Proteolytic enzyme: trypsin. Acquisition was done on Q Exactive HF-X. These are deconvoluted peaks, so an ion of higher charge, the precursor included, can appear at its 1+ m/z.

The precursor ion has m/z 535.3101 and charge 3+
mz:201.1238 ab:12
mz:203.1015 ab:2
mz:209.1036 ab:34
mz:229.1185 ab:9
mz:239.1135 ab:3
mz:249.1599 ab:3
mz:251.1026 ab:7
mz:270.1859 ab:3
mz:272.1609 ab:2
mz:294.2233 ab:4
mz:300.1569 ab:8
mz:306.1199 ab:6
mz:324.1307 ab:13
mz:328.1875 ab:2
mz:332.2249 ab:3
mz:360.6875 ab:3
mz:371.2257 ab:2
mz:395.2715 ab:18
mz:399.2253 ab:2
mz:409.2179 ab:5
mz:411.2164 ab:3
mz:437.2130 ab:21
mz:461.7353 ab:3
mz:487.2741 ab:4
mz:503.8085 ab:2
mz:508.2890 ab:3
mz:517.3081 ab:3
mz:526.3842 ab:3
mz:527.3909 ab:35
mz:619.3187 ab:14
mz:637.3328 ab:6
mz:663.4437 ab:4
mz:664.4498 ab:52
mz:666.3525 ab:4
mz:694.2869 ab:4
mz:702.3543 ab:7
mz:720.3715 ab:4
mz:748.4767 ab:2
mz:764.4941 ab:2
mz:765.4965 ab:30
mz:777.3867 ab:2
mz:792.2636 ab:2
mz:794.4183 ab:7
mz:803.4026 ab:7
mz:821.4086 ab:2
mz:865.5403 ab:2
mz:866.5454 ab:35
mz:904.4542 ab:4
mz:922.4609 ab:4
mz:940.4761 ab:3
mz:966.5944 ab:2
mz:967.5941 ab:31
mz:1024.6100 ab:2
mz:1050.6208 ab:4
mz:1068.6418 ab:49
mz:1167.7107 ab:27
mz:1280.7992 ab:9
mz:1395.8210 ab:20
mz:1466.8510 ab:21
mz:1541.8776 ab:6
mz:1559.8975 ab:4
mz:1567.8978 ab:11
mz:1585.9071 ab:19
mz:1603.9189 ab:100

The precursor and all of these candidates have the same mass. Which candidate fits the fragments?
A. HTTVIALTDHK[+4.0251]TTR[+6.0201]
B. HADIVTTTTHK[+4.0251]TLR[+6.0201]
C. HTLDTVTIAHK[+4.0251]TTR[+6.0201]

Answer: B, HADIVTTTTHK[+4.0251]TLR[+6.0201]. Matches among the b and y ions: 2 for A, 17 for B and 2 for C.

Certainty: 0.99
Peak identities: {"201.1238": "int. VT", "203.1015": "int. TT", "209.1036": "b2", "229.1185": "int. DI", "239.1135": "int. TH", "270.1859": "int. HK[+4.0251]", "294.2233": "y2", "300.1569": "int. ADI", "306.1199": "b3-H2O", "324.1307": "b3", "328.1875": "int. DIV", "360.6875": "b7-H2O++", "395.2715": "y3", "399.2253": "int. ADIV", "409.2179": "a4", "411.2164": "b8-H2O++", "437.2130": "b4", "461.7353": "b9-H2O++", "527.3909": "y4", "619.3187": "b6-H2O", "637.3328": "b6", "664.4498": "y5", "720.3715": "b7-H2O", "748.4767": "y6-NH3", "765.4965": "y6", "821.4086": "b8-H2O", "866.5454": "y7", "922.4609": "b9-H2O", "940.4761": "b9", "967.5941": "y8", "1068.6418": "y9", "1167.7107": "y10", "1280.7992": "y11", "1395.8210": "y12", "1466.8510": "y13", "1603.9189": "precursor"}